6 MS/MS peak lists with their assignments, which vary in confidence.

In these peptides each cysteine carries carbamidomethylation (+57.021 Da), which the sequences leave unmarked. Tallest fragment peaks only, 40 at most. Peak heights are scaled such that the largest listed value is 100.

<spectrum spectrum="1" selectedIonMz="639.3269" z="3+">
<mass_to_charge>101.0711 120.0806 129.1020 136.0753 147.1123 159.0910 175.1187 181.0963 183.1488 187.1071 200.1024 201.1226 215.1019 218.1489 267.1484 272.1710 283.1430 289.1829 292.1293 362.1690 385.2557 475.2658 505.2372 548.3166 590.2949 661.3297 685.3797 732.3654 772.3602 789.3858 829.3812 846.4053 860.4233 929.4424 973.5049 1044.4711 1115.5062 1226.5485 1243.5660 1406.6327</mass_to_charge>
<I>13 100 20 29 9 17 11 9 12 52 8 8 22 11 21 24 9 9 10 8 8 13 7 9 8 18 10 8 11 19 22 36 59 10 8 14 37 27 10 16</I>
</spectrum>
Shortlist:
#1 DKNFINNPLAQADWAAK (prob. 99%)
Precursor mass error: +0.0 ppm
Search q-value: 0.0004
Protein match: Myosin-9 (MYH9, P35579)
Specificity: one end was not made by the enzyme
Labelled peaks: 101.07 immonium Q, 120.08 immonium F, 129.10 y1-H2O, 147.11 y1, 159.09 immonium W, 200.10 internal AQ, 201.12 y2-NH3, 218.15 y2, 289.18 y3, 475.27 y4, 505.24 b4, 590.29 y5, 661.33 y6, 732.37 b6, 772.36 y7-NH3, 789.39 y7, 829.38 b7-NH3, 846.41 b7, 860.42 y8, 973.50 y9

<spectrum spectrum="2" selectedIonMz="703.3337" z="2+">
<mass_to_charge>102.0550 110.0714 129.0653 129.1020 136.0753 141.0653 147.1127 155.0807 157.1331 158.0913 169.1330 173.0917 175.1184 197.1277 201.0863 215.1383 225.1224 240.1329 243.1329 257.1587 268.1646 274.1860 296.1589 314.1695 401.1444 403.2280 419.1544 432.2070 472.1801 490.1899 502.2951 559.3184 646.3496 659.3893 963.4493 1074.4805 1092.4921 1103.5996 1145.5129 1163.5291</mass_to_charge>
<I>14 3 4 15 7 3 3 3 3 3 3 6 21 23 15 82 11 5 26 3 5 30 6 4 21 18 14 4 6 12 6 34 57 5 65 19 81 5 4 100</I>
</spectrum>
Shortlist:
#1 ELAED[Dehydrated]GYSGVEVR (prob. 90%)
Precursor mass error: +0.5 ppm
Protein match: Small ribosomal subunit protein uS3 (RPS3, P23396)
Labelled peaks: 102.06 a1, 136.08 immonium Y, 158.09 y1-NH3, 173.09 internal AE-CO, 175.12 y1, 201.09 internal AE, 215.14 a2, 225.12 b2-H2O, 243.13 b2, 257.16 y2-NH3, 274.19 y2, 296.16 b3-H2O, 314.17 b3, 403.23 y3, 502.30 y4, 559.32 y5, 646.35 y6, 963.45 y9, 1074.48 y10-H2O, 1092.49 y10, 1145.51 y11-H2O, 1163.53 y11

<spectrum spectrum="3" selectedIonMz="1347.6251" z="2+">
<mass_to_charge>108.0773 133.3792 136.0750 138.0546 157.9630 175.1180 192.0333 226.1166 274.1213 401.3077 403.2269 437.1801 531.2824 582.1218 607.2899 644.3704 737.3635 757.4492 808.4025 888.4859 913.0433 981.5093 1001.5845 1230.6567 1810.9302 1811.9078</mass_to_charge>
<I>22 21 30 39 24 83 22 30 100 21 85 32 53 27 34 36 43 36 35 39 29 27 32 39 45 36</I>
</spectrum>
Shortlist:
#1 SMSENGYDPQQNLNDLMLLQLDR (prob. 90%)
Precursor mass error: -2.5 ppm
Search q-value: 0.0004
Protein match: Azurocidin (AZU1, P20160)
Specificity: one end was not made by the enzyme
Labelled peaks: 136.08 immonium Y, 175.12 y1, 226.12 internal PQ, 403.23 y3, 531.28 y4, 644.37 y5, 757.45 y6, 888.49 y7, 1001.58 y8, 1230.66 y10, 1810.93 y15

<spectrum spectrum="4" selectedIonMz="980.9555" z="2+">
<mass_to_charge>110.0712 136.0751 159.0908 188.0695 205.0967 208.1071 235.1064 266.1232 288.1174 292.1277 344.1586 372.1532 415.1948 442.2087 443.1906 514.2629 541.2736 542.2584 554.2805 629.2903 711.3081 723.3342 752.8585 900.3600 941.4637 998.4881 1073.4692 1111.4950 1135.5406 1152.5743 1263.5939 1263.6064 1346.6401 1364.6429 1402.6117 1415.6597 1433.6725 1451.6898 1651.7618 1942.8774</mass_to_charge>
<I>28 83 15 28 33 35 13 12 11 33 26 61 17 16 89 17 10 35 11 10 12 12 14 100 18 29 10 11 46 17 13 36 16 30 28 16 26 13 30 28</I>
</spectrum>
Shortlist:
#1 QPYAVSELAGHQTSAESW (prob. 60%)
Labelled peaks: 110.07 immonium H, 136.08 immonium Y, 159.09 immonium W, 205.10 y1, 208.11 b2-H2O, 235.11 internal YA, 266.12 internal HQ, 288.12 internal SAE, 292.13 y2, 372.15 b3-NH3, 442.21 b4-H2O, 443.19 b4-NH3, 541.27 b5-H2O, 542.26 b5-NH3, 629.29 b6-NH3, 941.46 b9-H2O, 998.49 b10-H2O, 1073.47 y10, 1135.54 b11-H2O, 1263.61 b12-H2O, 1364.64 b13-H2O, 1402.61 y13, 1451.69 b14-H2O, 1651.76 b16-H2O

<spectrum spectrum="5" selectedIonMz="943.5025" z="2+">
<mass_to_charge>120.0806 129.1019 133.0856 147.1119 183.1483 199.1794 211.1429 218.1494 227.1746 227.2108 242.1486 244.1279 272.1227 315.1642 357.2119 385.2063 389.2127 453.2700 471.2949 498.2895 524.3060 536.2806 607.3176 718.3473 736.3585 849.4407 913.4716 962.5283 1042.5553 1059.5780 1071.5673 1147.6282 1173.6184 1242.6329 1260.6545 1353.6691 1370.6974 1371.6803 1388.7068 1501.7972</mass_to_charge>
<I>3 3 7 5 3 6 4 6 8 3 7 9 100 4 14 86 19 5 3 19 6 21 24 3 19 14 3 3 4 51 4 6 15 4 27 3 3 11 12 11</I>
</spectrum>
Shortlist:
#1 [Carbamyl]-DIILQSNPLLEAFGNAK (prob. 85%)
Precursor mass error: -2.2 ppm
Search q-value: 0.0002
Labelled peaks: 120.08 immonium F, 129.10 y1-H2O, 147.11 y1, 183.15 internal PL-CO, 199.18 internal II-CO, 211.14 internal PL, 218.15 y2, 227.17 internal II, 242.15 internal LQ, 244.13 a2, 272.12 b2, 315.16 y3-NH3, 357.21 a3, 385.21 b3, 389.21 y4, 453.27 internal PLLE, 498.29 b4, 524.31 internal PLLEA, 536.28 y5, 607.32 y6, 718.35 y7-H2O, 736.36 y7, 849.44 y8, 962.53 y9, 1042.56 y10-NH3, 1059.58 y10, 1173.62 y11, 1242.63 y12-H2O, 1260.65 y12, 1370.70 y13-H2O, 1371.68 y13-NH3, 1388.71 y13, 1501.80 y14

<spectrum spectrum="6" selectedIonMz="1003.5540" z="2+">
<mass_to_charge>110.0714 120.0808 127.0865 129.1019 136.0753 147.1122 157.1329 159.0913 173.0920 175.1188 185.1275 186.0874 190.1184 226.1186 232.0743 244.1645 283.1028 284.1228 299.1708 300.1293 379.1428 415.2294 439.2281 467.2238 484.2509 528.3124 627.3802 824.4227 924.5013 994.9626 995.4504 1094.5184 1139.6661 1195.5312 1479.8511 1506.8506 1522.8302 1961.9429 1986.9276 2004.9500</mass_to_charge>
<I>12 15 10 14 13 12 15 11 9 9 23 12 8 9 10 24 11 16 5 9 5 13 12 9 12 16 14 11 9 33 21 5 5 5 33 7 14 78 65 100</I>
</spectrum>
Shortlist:
#1 ALGQNPTNAEVLK[Carbamyl]VLGNPK (prob. 35%)
Labelled peaks: 129.10 y1-H2O, 147.11 y1, 157.13 a2, 185.13 b2, 244.16 y2, 299.17 internal LGQ, 300.13 internal GQN, 415.23 y4, 467.22 b5-NH3, 484.25 b5, 528.31 y5, 627.38 y6, 1139.67 y10

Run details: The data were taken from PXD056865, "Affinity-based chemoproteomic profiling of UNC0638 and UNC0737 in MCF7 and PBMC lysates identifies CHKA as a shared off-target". Taxonomy: Homo sapiens. Lysates competed with 20 µM compound or DMSO, enriched on UNC0965 streptavidin beads, eluted, reduced, alkylated, precipitated, trypsin digested, SPE desalted; nano-UPLC EASY-spray C18, 60 min gradient, Q Exactive DDA top15 HCD, label-free quantification. Protease: trypsin. Spectrometer: Q Exactive. The software merged each recognised isotope cluster into one peak at charge 1.